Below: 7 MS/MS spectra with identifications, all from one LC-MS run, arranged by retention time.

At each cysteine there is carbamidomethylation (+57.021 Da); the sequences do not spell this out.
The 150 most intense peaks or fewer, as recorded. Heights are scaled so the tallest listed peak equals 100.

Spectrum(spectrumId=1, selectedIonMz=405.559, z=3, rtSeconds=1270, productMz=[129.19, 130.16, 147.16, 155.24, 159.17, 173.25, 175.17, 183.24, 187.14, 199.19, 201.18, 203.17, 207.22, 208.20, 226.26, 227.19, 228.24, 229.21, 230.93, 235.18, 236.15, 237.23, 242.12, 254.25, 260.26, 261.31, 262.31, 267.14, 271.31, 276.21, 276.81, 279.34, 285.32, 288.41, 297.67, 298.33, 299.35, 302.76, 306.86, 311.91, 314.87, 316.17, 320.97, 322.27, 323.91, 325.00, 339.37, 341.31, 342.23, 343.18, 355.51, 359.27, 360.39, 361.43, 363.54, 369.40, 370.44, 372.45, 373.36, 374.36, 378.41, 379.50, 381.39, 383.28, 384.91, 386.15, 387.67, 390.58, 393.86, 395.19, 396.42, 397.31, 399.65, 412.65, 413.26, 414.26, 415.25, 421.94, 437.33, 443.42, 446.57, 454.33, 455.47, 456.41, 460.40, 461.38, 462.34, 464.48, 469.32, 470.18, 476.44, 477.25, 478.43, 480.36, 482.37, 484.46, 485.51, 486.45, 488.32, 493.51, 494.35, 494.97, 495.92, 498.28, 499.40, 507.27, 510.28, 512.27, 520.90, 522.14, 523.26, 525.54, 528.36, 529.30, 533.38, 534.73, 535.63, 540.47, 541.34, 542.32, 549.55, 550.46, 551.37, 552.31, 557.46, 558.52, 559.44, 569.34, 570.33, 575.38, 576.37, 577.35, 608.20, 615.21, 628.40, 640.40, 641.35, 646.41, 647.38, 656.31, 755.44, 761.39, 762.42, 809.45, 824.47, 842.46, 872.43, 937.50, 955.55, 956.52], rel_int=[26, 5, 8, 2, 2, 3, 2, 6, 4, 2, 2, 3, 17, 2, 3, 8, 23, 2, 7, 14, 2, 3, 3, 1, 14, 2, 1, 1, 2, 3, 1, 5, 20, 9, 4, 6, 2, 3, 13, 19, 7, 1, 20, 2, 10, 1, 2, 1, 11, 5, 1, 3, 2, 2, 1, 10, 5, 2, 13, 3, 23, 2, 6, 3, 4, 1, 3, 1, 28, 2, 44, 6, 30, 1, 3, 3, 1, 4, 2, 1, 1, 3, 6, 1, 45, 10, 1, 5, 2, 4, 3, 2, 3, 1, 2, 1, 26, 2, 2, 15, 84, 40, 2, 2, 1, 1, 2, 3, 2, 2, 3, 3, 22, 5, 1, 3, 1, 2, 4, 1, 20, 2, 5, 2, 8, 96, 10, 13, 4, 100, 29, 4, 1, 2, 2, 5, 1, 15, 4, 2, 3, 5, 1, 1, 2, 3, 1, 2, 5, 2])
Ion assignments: y1 +K 147.16; y2 +I 260.26; y3 +I 373.36; y4 +S 460.40; y5 +D 575.38; y5^2 288.41; y6 +A 646.41; y6^2 323.91; y7 +D 761.39; y9^2 +PE 494.35; y10^2 +K 558.52; b2 +VK 228.24; b4 +PE 454.33; b5 +D 569.34; b5^2 285.32; b6 +A 640.40; b6^2 320.97; b7 +D 755.44; b7^2 378.41; b8 +S 842.46; b9 +I 955.55; y1-H2O 129.19; y9-H2O^2 485.51; y10-H2O^2 549.55; b5-H2O 551.37; b6-H2O^2 311.91; b7-H2O^2 369.40; precursor-H2O^3 399.65; y3 isotope 374.36; y4 isotope 461.38; b5-H2O isotope 552.31; b5 isotope 570.33; y5 isotope 576.37; b6 isotope 641.35; y6 isotope 647.38; y7 isotope 762.42; b9 isotope 956.52
Candidates:
  VKPEDADSIIK [almost certain, 99%]

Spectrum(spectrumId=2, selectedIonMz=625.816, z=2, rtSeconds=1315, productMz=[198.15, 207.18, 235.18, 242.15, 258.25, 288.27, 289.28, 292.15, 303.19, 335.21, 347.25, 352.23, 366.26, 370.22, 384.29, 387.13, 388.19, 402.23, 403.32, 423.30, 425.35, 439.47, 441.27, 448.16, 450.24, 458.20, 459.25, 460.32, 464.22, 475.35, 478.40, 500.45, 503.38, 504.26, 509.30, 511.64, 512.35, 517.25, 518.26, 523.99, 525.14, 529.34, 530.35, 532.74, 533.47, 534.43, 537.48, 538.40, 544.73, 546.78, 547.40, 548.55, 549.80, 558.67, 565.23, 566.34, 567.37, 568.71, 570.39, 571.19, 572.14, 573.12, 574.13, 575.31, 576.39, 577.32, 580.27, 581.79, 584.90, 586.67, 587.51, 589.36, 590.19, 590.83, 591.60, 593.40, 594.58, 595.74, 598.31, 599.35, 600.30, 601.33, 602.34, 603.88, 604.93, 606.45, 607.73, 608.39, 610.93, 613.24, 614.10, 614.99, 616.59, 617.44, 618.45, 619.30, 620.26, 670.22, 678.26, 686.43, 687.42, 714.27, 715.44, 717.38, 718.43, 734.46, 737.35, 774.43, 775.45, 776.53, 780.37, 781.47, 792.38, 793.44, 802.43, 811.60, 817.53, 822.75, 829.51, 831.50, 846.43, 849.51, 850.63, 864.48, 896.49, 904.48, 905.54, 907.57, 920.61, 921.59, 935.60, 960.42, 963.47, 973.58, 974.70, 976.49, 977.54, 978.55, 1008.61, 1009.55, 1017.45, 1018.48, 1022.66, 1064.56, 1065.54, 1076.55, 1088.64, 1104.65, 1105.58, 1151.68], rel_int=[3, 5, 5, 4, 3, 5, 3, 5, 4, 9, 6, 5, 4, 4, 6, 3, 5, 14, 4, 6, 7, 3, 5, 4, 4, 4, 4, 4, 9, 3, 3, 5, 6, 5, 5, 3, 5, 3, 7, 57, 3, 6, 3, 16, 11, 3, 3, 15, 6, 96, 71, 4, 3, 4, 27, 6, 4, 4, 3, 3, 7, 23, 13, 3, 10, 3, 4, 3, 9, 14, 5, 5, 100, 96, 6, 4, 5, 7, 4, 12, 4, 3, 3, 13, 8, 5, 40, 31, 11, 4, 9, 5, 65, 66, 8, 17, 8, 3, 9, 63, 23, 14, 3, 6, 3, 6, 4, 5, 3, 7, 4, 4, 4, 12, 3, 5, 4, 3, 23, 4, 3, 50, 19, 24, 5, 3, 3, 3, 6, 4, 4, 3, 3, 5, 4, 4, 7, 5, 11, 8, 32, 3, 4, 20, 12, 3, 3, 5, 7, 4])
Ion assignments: y3 +AEK 347.25; y4 +L 460.32; y5 +E 589.36; y6 +P 686.43; y7 +Y 849.51; y9 +GA 977.54; y10 +S 1064.56; y10^2 532.74; y11 +S 1151.68; y11^2 576.39; b5 402.23; b6 +Y 565.23; b9 +PEL 904.48; b5-H2O 384.29; a4 303.19; precursor-H2O^2 616.59; b5 isotope 403.32; b6 isotope 566.34; y6 isotope 687.42; y7 isotope 850.63; y10 isotope 1065.54
Candidates:
  VSSGAYPELAEK [almost certain, 99%]

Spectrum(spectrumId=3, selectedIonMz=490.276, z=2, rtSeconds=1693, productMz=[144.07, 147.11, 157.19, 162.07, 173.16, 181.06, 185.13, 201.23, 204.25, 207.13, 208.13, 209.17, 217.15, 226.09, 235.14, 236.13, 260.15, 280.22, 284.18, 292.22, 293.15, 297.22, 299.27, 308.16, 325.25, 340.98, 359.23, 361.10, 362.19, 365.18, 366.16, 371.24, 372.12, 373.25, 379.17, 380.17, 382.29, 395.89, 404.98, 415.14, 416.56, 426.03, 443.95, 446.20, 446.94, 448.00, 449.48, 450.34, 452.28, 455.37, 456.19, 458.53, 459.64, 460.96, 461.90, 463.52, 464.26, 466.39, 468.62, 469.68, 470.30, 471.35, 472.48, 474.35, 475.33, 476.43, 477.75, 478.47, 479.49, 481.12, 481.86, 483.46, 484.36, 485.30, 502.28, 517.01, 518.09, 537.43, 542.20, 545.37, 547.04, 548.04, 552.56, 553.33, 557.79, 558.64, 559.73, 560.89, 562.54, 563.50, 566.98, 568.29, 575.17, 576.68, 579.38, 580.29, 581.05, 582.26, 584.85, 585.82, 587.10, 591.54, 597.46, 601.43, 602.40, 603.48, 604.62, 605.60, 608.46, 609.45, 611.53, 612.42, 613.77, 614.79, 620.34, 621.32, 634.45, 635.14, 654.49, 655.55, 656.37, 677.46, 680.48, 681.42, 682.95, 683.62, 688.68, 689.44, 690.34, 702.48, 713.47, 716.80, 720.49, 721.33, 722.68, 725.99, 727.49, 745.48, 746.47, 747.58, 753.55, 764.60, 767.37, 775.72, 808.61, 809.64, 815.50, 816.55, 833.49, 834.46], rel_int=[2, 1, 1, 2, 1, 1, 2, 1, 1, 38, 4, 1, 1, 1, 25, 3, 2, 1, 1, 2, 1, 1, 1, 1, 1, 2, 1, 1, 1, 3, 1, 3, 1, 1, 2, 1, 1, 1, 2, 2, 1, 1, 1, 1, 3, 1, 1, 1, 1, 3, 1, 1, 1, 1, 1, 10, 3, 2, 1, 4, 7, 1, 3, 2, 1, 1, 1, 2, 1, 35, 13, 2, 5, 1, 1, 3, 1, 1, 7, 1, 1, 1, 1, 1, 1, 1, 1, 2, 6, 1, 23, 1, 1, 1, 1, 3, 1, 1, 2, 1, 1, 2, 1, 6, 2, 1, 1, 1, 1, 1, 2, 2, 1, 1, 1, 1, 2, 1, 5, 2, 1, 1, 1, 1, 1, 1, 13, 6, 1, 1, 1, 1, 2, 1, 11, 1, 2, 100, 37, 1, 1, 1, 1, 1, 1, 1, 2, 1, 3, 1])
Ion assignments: y2 +LK 260.15; y5 +LEV 601.43; y7 +GS 745.48; y8^2 +F 446.94; b2 +SF 235.14; b3 +G 292.22; b4 +S 379.17; b8 833.49; y4-H2O 470.30; y7-H2O 727.49; a2 207.13; a5 464.26; precursor-H2O^2 481.12; b4 isotope 380.17; y4-H2O isotope 471.35; y5 isotope 602.40; y7 isotope 746.47; b8 isotope 834.46
Candidates:
  SFGSLEVLK [almost certain, 99%]

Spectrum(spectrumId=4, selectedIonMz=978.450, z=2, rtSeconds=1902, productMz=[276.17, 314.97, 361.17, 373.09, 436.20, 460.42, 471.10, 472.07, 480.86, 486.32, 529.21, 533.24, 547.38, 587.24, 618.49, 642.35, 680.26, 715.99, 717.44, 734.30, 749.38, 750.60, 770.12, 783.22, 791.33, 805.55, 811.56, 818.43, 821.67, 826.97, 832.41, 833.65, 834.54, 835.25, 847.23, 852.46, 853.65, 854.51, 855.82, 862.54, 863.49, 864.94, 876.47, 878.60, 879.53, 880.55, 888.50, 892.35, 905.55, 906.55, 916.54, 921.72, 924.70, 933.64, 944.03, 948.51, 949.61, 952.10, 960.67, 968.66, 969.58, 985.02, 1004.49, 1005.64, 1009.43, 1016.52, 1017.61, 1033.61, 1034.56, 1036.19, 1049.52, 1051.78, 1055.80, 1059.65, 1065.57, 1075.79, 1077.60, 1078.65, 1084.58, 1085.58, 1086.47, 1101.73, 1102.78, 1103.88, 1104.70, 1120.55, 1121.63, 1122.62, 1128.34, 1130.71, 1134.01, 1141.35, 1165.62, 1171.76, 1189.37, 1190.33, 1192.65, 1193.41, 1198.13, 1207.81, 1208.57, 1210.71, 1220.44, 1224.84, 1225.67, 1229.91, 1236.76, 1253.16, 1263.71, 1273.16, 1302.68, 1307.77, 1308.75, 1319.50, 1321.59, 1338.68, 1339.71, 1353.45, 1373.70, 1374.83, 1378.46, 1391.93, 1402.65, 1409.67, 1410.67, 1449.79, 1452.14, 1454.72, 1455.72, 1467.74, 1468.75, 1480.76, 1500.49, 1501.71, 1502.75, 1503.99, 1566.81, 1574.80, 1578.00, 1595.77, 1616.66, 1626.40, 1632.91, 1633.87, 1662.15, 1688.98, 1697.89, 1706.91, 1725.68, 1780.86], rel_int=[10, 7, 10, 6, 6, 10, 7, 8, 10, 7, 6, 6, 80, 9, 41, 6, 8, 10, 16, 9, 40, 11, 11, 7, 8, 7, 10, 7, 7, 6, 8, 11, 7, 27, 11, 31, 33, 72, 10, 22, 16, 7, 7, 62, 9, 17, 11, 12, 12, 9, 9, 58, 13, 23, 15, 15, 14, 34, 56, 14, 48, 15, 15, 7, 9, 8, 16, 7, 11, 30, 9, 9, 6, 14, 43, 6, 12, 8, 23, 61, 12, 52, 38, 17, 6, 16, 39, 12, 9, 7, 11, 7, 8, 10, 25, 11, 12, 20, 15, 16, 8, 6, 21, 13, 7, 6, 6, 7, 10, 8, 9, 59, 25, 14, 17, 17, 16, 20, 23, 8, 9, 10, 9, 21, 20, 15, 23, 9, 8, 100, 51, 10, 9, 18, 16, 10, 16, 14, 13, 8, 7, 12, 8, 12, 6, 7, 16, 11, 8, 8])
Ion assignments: y3 +EGR 361.17; y4 +V 460.42; y5 +S 547.38; y6 +A 618.49; y7 +M 749.38; y8 +L 862.54; y9 +A 933.64; y10 +T 1034.56; y11 +S 1121.63; y13 +GE 1307.77; y14 +C 1467.74; y15 +V 1566.81; y18^2 +GAF 921.72; b9 835.25; b13 1207.81; b14 +M 1338.68; b15 +A 1409.67; b17 +SV 1595.77; y5-H2O 529.21; y9-NH3 916.54; y10-H2O 1016.52; y10-NH3 1017.61; b18-H2O 1706.91; precursor-H2O^2 969.58; y8 isotope 863.49; y11 isotope 1122.62; y13 isotope 1308.75; b14 isotope 1339.71; b15 isotope 1410.67; y14 isotope 1468.75
Candidates:
  GGGAFVCGESTALMASVEGR [almost certain, 99%]

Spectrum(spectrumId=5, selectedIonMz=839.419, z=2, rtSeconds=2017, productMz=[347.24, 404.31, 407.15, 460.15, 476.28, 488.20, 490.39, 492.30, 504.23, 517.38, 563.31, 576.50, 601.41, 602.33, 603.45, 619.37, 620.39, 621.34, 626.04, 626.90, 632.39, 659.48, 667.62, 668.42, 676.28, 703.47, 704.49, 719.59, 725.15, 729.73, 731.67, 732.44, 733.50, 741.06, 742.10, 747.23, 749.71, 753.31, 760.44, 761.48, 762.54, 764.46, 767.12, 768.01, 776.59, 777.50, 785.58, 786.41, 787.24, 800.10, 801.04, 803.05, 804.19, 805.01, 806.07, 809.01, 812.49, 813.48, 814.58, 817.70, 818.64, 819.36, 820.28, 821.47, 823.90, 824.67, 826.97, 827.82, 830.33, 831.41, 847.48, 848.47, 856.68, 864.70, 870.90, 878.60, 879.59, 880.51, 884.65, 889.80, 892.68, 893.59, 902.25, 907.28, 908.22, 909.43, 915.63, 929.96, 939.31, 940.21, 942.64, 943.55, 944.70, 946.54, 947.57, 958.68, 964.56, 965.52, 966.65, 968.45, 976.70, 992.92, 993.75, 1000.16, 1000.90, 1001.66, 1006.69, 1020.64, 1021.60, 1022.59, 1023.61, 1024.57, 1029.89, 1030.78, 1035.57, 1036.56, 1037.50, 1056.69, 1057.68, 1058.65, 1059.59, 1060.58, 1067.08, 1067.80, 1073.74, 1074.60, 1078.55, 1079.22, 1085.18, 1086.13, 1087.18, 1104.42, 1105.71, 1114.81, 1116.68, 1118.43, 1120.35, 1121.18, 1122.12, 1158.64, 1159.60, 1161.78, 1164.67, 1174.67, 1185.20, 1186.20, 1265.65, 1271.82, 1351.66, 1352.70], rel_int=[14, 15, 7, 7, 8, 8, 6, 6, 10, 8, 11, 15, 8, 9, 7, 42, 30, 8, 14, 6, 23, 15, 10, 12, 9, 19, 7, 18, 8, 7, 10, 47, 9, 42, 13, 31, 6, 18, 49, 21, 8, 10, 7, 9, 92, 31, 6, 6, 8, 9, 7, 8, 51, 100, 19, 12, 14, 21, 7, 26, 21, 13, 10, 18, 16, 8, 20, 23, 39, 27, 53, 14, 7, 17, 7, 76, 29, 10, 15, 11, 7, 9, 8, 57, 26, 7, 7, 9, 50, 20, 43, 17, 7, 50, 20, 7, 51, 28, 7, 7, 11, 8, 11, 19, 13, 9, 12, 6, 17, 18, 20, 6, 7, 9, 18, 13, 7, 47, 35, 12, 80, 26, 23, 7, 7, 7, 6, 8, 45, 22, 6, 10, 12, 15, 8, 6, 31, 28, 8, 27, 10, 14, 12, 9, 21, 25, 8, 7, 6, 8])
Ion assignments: y4 504.23; y7 +DLD 847.48; y8 +V 946.54; y9 +L 1059.59; y10 +V 1158.64; y11 +L 1271.82; b4 407.15; b11 1174.67; b8-H2O 813.48; a5 492.30; b6-H2O or y5-H2O 601.41; y5-NH3 or b6-NH3 602.33; y5 or b6 619.37; y6 or b7 732.44; precursor-H2O^2 830.33; b8-H2O isotope 814.58; y7 isotope 848.47; y8 isotope 947.57; y9 isotope 1060.58; y10 isotope 1159.60
Candidates:
  YAGDLVLVDLDAEER [highly likely, 90%]

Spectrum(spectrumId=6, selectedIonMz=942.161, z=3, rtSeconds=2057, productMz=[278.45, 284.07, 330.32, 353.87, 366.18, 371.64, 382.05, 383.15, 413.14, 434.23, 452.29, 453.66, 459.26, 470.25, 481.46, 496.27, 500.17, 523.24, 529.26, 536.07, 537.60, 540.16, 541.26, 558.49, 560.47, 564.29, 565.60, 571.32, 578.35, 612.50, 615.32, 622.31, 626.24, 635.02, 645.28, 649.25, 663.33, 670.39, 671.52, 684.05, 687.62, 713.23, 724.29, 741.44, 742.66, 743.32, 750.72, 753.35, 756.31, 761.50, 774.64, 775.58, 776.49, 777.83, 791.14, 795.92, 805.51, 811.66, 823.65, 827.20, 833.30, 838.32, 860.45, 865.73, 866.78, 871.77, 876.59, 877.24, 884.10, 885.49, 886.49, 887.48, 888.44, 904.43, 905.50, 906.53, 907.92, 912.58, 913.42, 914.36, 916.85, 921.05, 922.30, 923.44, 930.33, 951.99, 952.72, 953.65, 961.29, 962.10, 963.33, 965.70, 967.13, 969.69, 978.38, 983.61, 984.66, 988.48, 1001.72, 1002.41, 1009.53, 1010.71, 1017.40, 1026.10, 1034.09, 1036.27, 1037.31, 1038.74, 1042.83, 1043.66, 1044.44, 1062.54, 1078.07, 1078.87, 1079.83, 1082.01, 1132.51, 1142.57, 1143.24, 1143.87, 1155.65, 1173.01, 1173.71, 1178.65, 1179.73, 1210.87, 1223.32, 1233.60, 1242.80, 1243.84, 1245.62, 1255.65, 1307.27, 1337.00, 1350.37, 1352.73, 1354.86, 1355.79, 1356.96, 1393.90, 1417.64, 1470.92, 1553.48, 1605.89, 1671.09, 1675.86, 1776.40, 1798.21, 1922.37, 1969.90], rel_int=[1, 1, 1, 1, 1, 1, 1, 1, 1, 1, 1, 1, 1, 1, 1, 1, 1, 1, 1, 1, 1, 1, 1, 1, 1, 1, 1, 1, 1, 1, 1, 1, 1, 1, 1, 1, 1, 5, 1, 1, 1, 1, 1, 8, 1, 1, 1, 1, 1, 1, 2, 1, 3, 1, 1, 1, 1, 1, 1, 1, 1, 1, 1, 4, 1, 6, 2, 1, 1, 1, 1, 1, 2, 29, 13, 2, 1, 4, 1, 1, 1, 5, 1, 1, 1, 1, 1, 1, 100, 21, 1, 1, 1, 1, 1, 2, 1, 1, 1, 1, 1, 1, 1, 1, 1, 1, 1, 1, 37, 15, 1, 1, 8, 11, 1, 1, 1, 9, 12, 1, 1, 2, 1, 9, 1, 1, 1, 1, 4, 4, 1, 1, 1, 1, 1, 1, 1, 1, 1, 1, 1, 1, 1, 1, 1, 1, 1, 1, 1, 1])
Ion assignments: y11 1243.84; y17^2 912.58; y18^2 +P 961.29; y19^2 +Y 1042.83; y20^2 +A 1078.07; y21^2 +E 1142.57; y24^3 +QEA 871.77; b6 670.39; b7 +A 741.44; b8 +Y 904.43; y24-H2O^3 865.73; a8 876.59; b6 isotope 671.52; b8 isotope 905.50
Candidates:
  VLQEAEAYPGPSLIIAYAPCINHGIK [highly likely, 90%]

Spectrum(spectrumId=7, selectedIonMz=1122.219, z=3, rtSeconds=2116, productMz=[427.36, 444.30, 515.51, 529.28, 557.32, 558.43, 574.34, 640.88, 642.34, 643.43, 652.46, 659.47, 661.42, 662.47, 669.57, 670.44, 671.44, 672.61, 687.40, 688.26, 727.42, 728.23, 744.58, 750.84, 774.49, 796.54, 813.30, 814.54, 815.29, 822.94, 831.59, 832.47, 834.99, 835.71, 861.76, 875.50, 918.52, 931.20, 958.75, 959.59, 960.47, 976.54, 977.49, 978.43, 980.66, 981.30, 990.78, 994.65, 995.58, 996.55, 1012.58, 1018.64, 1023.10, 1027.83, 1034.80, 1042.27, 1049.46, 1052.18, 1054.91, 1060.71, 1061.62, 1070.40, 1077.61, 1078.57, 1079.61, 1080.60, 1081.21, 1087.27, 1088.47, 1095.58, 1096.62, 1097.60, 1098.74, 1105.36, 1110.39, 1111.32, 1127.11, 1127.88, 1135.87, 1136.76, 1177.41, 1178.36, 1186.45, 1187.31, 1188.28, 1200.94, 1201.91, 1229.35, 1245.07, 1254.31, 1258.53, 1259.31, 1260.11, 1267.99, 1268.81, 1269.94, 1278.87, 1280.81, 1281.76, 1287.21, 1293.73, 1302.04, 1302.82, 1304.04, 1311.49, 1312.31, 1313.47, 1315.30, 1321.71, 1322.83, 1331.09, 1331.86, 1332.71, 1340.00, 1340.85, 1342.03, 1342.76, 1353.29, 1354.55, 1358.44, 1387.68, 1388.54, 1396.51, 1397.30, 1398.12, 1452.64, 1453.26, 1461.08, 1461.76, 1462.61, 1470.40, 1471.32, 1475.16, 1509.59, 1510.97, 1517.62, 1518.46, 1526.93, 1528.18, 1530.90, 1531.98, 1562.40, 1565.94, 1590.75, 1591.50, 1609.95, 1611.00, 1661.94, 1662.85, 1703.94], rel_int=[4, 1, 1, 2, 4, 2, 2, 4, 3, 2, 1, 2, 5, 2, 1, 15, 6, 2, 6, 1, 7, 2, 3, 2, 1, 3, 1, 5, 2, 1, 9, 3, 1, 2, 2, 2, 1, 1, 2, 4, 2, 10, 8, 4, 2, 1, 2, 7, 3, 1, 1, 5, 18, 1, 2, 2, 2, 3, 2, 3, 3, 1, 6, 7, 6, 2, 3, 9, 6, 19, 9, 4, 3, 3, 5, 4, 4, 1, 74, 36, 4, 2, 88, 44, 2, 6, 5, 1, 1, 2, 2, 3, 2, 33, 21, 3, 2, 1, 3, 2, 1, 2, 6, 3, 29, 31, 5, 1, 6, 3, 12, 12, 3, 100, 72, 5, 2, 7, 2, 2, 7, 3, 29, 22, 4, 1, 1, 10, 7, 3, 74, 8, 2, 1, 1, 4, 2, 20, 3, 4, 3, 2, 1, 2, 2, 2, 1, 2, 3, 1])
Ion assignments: y7 661.42; y9 +TL 875.50; y21^2 1087.27; y22^2 +P 1135.87; y23^2 +T 1186.45; y24^2 +Y 1267.99; y25^2 +S 1311.49; y26^2 +G 1340.00; y27^2 +L 1396.51; b5 427.36; b6 +F 574.34; b7 +L 687.40; b8 +G 744.58; b11 +SYT 1095.58; b13 +PE 1321.71; b6-NH3 557.32; b7-NH3 670.44; b8-NH3 727.42; b10-H2O 976.54; b11-H2O 1077.61; y16^2 or b9 831.59; y26-NH3^2 or y26-H2O^2 1331.09; y28-H2O^2 or y28-NH3^2 1461.08; b6-NH3 isotope 558.43; y7 isotope 662.47; b7-NH3 isotope 671.44; b7 isotope 688.26; b8-NH3 isotope 728.23; b11 isotope 1096.62; b13 isotope 1322.83
Candidates:
  NAGAIFLGSYTPEPLGDYFAGPNHTLPTSGTAK [highly likely, 90%]

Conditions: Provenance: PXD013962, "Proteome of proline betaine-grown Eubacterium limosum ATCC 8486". Source species: Eubacterium limosum. Conditions of this sample: strain: ATCC 8486; material: cells; medium: defined medium with 50 mM proline betaine; treatment: growth substrate proline betaine. The proteins had been digested by trypsin. MS used: Orbitrap Fusion. MS2 resolution: low (0.5 m/z tolerance).